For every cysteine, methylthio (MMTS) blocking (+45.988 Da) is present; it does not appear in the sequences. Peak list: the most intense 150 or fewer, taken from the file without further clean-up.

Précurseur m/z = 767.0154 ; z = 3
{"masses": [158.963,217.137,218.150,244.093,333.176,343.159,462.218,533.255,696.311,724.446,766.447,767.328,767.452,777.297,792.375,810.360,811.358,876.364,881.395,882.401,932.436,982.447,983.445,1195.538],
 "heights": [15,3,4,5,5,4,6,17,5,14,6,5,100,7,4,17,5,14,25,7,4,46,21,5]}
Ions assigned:
y2	218.15
internal EN	244.09
y3	333.18
internal VEN	343.16
y4	462.22
y5	533.26
y6	696.31
b9	777.30
y7	810.36
y7 13C	811.36
b10	876.36
y8	881.40
y8 13C	882.40
y9	982.45
y9 13C	983.45
Top hit: SSGGSSQGEVVENVTANYAEDAK (confidence 99%)
Elemental formula: C93H147N27O41 | Calculated monoisotopic mass: 2298.0248 Da | Matched intensity: 55% | Cleavages seen: 10 of 22 | Measured neutral mass: 2298.024 Da

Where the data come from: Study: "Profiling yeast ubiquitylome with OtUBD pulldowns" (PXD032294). The origin of the sample is Saccharomyces cerevisiae. Experimental condition: material: whole cell lysate, affinity pulldown eluate; medium: YPD; time: mid-exponential phase. Proteins were subjected to digestion with trypsin. Instrument of acquisition: Q Exactive.